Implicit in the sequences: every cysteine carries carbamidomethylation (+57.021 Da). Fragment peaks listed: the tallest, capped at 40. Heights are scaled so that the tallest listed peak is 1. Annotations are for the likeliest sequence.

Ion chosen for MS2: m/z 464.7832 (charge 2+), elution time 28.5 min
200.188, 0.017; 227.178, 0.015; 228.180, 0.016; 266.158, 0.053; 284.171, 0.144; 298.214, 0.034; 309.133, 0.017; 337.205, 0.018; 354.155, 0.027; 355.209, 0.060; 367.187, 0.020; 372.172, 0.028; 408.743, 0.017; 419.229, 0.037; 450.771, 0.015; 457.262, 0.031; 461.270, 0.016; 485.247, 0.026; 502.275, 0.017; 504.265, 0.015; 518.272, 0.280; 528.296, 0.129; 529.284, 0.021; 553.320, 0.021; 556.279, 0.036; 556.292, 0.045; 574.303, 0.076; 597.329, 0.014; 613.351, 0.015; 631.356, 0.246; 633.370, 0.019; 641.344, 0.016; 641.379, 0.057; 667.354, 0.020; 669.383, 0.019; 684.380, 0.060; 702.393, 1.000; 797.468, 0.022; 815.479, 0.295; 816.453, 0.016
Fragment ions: 284.171 y2+ +HK, 355.209 y3+ +A, 518.272 y4+ +Y, 631.356 y5+ +L, 702.393 y6+ +A, 815.479 y7+ +L, 227.178 b2+ +LL, 298.214 b3+ +A, 419.229 int ALYA, 485.247 int LYAH
What it could be:
#1 LLALYAHK (confidence 99%)
Theoretical neutral mass: 927.5542 Da
Intensity explained: 71%
Bonds covered: 6 of 7

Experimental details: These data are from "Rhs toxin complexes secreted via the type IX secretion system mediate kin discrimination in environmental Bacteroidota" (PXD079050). Organism of origin: Chryseobacterium nematophagum. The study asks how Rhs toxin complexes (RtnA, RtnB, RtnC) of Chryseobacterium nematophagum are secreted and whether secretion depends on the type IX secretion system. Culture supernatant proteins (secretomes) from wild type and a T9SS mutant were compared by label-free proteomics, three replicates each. The sample: material: culture supernatant (secreted proteins); genotype: wild type; time: overnight culture; extract: TCA precipitation. Protease: trypsin. The mass spectrometer used for acquisition was timsTOF HT.